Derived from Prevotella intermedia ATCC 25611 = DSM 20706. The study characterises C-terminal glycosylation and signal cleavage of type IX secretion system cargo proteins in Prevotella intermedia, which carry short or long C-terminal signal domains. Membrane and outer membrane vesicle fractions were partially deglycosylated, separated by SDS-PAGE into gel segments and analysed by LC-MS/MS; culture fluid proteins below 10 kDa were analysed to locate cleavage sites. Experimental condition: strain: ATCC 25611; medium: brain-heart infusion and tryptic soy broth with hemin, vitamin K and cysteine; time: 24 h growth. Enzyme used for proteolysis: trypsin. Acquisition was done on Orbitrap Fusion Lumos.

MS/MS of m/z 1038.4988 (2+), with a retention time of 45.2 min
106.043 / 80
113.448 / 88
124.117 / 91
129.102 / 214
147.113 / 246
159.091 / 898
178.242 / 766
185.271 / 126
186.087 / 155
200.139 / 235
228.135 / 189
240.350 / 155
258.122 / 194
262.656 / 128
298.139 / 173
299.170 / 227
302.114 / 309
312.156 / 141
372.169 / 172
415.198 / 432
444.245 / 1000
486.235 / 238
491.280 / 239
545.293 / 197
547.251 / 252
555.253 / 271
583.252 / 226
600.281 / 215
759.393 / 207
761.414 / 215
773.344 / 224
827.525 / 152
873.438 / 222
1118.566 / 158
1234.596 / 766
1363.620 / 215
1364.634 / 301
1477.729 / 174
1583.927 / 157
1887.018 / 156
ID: IDWANIEPTYNAE[+14.0157]TPAEK [0.90]
Modifications: methylation on E13 | Chemical formula: C93H138N22O32 | Calculated monoisotopic mass: 2074.9848 Da | Explained intensity: 69% | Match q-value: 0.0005 | Precursor neutral mass: 2074.983 Da | Stretches of unproven order: I1-W3, P8-Y10, A12-E13, P15-E17
Marked peaks: 147.113 -> y1 +K; 444.245 -> y4 +PAE; 545.293 -> y5 +T; 759.393 -> y7 +AE[+14.0157]; 873.438 -> y8 +N; 1234.596 -> y11 +PTY; 1363.620 -> y12 +E; 415.198 -> b3 +IDW; 486.235 -> b4 +A; 600.281 -> b5 +N; 129.102 -> y1-H2O; 583.252 -> b5-NH3; 186.087 -> int. AN; 200.139 -> int. NI-CO; 228.135 -> int. NI; 258.122 -> int. WA; 298.139 -> int. PAE; 299.170 -> int. ANI; 302.114 -> int. DW; 372.169 -> int. WAN; 547.251 -> int. PTYNA; 159.091 -> immonium W; 1364.634 -> y12 isotope